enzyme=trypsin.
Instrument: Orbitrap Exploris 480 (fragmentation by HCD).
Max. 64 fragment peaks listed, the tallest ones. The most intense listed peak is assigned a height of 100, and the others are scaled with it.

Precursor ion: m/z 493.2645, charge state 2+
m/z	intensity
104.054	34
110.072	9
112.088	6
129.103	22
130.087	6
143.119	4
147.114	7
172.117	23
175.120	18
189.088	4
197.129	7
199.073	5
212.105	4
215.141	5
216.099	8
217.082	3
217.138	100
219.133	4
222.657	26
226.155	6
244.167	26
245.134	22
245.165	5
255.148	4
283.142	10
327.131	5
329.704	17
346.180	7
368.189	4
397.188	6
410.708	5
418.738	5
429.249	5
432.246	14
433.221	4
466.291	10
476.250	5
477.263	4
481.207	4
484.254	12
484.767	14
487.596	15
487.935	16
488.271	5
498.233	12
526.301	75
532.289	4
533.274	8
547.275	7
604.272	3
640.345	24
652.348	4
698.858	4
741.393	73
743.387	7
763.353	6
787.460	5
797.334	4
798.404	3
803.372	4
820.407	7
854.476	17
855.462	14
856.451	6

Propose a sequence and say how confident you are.
  MLTNPGGAPK	secure

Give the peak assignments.
147.11: y1 | 244.17: y2 | 429.25: y5 | 526.30: y6 | 640.35: y7 | 741.39: y8 | 854.48: y9 | 245.13: b2 | 346.18: b3 | 129.10: y1-H2O | 130.09: y1-NH3 | 226.16: y2-H2O | 418.74: y9-H2O(2+) | 217.14: a2 | 484.25: precursor-H2O(2+) | 197.13: int. LT-H2O | 212.11: int. NP | 215.14: int. LT | 216.10: int. TN | 283.14: int. PGGA | 104.05: immonium M

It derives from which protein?
Transcriptional regulator (DEACI_1937, A0A8S0WNG9), residues 328 to 337.

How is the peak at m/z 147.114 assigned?
m/z 147.114 = y1; the last residue (K), charge 1+.

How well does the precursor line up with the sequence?
That is an error of +8.3 ppm, since the calculated m/z is 493.2604.

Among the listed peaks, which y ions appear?
y1, y2, y5, y6, y7, y8 and y9.